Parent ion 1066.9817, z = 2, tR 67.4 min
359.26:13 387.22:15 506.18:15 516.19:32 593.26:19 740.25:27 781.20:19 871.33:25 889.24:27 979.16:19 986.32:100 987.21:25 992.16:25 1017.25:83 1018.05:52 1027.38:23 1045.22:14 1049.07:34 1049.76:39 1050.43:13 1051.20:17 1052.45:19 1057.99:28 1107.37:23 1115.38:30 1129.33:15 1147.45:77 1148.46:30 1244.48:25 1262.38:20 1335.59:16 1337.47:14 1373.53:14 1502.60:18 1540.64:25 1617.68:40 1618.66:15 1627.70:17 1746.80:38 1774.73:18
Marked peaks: y3 387.22, y4 516.19, y7 889.24, y9 1147.45, y10 1262.38, y12 1540.64, y13 1627.70, y14 1774.73, b1 359.26, b2 506.18, b3 593.26, b4 740.25, b5 871.33, b6 986.32, b7 1115.38, b8 1244.48, b9 1373.53, b10 1502.60, b11 1617.68, y9-18 1129.33, prec-18^2+ 1057.99, b6 M+1 987.21, y9 M+1 1148.46, b11 M+1 1618.66
Peptide call: (tmt)-EFSFMDEEEEDEIRV
ID confidence: 0.99
Other candidates: n/a
Modifications: a TMT 6/10/11-plex tag on the N-terminus
Molecular formula: C89[13C]4H138N19[15N]O35S
Calculated monoisotopic mass: 2131.9459 Da
Precursor error: +1.4 ppm
Backbone bonds with an ion: 12 of 14
Source protein: Cdc42 effector protein 4 (CDC42EP4, Q9H3Q1)
Protein's organism: Homo sapiens
Residues whose order the peaks leave open: I13-V15

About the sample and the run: Sample from Homo sapiens. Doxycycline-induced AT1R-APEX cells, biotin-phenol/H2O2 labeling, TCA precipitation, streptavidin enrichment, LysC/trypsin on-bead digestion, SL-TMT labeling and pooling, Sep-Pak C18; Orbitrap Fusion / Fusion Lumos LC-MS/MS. Sample details: material: cells (streptavidin-enriched proximity-labeled proteins); genotype: doxycycline-inducible AT1R-APEX overexpression; extract: biotin-streptavidin enrichment; method: TMT multiplexed labeling, Orbitrap. The proteins underwent trypsin digestion. Note that fragmentation was by CID. Fragment m/z values are accurate only to about 0.5.